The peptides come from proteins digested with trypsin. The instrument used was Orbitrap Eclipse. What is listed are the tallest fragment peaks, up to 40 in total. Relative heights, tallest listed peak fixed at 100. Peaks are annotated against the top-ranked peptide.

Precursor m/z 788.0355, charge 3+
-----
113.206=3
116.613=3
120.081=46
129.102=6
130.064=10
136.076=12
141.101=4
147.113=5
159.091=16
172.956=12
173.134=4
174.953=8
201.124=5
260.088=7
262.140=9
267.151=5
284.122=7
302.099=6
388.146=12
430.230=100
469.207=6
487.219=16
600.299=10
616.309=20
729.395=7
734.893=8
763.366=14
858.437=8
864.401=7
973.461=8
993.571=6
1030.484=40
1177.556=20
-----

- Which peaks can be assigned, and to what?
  {"120.081": "imm. F", "129.102": "y1-H2O", "136.076": "imm. Y", "147.113": "y1", "159.091": "imm. W", "260.088": "b3", "262.140": "y2", "302.099": "int. GDE", "388.146": "b4", "430.230": "y4", "469.207": "b5-H2O", "487.219": "b5", "600.299": "b6", "616.309": "y5", "729.395": "y6", "763.366": "b7", "858.437": "y7", "864.401": "b8", "973.461": "y8", "1030.484": "y9", "1177.556": "y10"}

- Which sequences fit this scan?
  SGDQVLYTSSFFGDELWPADK 0.99